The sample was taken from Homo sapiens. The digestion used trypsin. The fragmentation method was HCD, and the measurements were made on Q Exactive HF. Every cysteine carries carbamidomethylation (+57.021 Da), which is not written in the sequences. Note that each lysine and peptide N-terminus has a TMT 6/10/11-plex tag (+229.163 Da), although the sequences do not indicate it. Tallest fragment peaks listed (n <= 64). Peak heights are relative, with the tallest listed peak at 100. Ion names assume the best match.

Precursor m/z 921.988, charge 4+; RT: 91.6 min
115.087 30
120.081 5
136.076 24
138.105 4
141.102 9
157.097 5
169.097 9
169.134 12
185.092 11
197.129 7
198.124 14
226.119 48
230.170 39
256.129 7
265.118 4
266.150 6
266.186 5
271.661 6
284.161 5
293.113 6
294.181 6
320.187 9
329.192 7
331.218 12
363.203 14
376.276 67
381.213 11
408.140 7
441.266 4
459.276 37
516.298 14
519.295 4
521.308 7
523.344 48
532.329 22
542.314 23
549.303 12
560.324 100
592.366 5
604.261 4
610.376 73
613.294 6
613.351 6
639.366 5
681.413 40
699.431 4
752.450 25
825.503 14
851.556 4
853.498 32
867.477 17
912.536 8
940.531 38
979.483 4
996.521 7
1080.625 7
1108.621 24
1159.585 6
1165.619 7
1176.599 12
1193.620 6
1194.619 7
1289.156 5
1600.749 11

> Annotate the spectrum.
[(376.276, "y1 +K"), (523.344, "y2 +F"), (610.376, "y3 +S"), (681.413, "y4 +A"), (752.450, "y5 +A"), (867.477, "y6 +D"), (996.521, "y7 +E"), (1159.585, "y8 +Y"), (1176.599, "y19²⁺"), (1289.156, "y21²⁺ +PQ"), (331.218, "b1 +T"), (459.276, "b2 +Q"), (560.324, "b3 +T"), (853.498, "b6 +PPV"), (940.531, "b7 +S"), (1108.621, "b9 +PA"), (1165.619, "b20²⁺"), (592.366, "y3-H2O"), (441.266, "b2-H2O"), (542.314, "b3-H2O"), (639.366, "b4-H2O"), (532.329, "a3"), (825.503, "a6"), (912.536, "a7"), (1080.625, "a9"), (141.102, "PA-CO internal"), (157.097, "SP-CO internal"), (169.097, "PA internal"), (169.134, "PV-CO internal"), (185.092, "SP internal"), (197.129, "PV internal"), (198.124, "PQ-CO internal"), (226.119, "PQ internal"), (256.129, "SPA internal"), (265.118, "YE-CO internal"), (266.150, "PAP internal"), (284.161, "PVS internal"), (293.113, "YE internal"), (294.181, "PPV internal"), (381.213, "PPVS internal"), (408.140, "YED internal"), (549.303, "PPVSPA internal"), (604.261, "PVYED internal"), (613.294, "PTEER internal"), (120.081, "Imm-F"), (136.076, "Imm-Y"), (230.170, "intact tag")]

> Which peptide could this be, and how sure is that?
* TQTPPVSPAPQPTEERLPSSPVYEDAASFK [99%]